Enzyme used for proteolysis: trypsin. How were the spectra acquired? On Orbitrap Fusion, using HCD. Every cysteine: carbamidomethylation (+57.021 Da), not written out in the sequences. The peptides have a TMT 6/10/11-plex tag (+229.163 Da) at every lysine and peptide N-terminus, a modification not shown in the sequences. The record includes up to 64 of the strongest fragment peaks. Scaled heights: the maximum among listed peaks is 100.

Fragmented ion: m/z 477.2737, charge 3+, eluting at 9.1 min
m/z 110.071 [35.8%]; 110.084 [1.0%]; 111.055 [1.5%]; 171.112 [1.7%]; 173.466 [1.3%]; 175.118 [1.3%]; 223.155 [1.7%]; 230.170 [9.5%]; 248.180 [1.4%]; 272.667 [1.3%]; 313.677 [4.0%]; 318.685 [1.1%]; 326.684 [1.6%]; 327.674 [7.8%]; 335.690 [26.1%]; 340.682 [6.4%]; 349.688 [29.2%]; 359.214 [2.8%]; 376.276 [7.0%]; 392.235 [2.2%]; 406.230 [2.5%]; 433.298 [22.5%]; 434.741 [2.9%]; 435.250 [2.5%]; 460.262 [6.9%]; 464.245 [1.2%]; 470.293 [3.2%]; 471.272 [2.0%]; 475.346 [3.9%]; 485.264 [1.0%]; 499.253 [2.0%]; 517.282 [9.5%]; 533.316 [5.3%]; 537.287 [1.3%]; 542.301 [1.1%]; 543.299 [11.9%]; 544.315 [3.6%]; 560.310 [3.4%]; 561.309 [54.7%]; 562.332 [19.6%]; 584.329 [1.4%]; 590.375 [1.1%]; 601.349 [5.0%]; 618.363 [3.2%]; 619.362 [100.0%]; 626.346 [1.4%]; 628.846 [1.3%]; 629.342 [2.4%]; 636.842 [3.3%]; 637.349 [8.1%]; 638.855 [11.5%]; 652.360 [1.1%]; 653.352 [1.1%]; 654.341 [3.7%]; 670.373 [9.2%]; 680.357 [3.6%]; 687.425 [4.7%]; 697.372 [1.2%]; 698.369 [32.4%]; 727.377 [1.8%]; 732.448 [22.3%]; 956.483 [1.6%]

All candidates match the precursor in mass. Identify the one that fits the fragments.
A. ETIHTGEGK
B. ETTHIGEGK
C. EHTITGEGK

B. b and y ions matched: 9 for A, 11 for B and 8 for C.

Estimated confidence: 99%
Fragment matches: 619.362: y4 | 561.309: b3 | 110.071: H immonium | 698.369: b4 | 349.688: b4++ | 433.298: y2 | 732.448: y5 | 543.299: b3-H2O | 230.170: cleaved tag | 670.373: a4 | 376.276: y1 | 460.262: b2 | 340.682: b4-H2O++ | 533.316: a3 | 601.349: y4-H2O | 680.357: b4-H2O | 434.741: b6++ | 359.214: b1 | 406.230: b5++ | 471.272: precursor-H2O+++ | 171.112: internal IG | 272.667: y3-H2O++